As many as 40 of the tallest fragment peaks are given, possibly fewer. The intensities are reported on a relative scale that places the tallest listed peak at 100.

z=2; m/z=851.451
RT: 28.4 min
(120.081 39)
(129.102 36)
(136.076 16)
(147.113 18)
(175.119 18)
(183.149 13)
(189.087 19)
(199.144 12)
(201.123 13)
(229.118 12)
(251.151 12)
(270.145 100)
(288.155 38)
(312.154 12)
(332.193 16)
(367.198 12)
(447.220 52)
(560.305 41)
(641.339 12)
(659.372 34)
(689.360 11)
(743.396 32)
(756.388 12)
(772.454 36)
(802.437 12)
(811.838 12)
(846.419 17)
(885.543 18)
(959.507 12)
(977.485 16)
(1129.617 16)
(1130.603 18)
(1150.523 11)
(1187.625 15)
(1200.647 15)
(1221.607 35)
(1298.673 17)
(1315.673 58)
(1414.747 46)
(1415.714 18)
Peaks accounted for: {"147.113": "y1", "332.193": "y3", "447.220": "y4", "560.305": "y5", "659.372": "y6", "772.454": "y7", "885.543": "y8", "1129.617": "y10", "1200.647": "y11", "1315.673": "y12", "1414.747": "y13", "189.087": "b2", "288.155": "b3", "129.102": "y1-H2O", "270.145": "b3-H2O", "199.144": "internal VV", "201.123": "internal TV", "229.118": "internal LD"}
First choice: STVVDADEIIVLDQGK
ID confidence: almost certain, 99%
Mods: none
Theoretical neutral mass: 1700.8832 Da
Explained intensity: 61%
From protein: Iron-sulfur clusters transporter ABCB7, mitochondrial (ABCB7, O75027)
Precursor neutral mass: 1700.887 Da

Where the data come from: The sample comes from Homo sapiens. Sample conditions: run type: fraction series; strain: Hep3B; material: cells; health: hepatocellular carcinoma; method: Q Exactive, data-dependent LC-MS/MS; fraction: fraction 22. Method used for fragmentation: HCD.